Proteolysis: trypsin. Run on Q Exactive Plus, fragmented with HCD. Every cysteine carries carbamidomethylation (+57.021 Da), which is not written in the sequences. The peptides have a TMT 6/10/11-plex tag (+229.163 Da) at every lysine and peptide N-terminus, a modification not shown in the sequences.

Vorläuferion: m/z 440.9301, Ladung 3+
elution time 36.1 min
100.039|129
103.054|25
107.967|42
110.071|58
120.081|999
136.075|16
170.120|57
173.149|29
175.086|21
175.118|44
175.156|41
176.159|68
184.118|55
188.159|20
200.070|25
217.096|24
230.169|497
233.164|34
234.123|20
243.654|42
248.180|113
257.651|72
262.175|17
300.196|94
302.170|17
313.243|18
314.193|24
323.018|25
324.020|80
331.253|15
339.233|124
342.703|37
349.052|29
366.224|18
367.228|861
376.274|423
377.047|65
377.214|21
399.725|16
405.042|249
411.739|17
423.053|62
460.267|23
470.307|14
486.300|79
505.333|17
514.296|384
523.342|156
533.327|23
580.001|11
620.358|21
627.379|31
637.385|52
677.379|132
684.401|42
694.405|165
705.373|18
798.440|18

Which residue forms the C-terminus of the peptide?
Lysine [K].

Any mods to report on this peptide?
No, nothing to report.

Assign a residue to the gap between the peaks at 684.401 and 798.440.
Peak-to-peak difference 114.039; matches asparagine (N), residue mass 114.043.

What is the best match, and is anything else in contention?
1. HFLGNFK, 0.98

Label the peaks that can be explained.
y1 +K 376.274
y2 +F 523.342
y2²⁺ 262.175
y3 +N 637.385
y4 +G 694.405
b1 +H 367.228
b1²⁺ 184.118
b2 +F 514.296
b2²⁺ 257.651
b3 +L 627.379
b3²⁺ 314.193
b4 +G 684.401
b4²⁺ 342.703
b5 +N 798.440
b5²⁺ 399.725
y2-H2O 505.333
y3-NH3 620.358
y4-NH3 677.379
a1 339.233
a2 486.300
immonium H 110.071
immonium F 120.081
cleaved tag 230.169

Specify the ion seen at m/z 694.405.
m/z 694.405 is y4: the last 4 residues (GNFK), charge 1+.

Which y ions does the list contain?
y1, y2, y3 and y4.

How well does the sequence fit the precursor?
Computed m/z 440.9325, giving -5.4 ppm error.

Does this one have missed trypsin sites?
None present.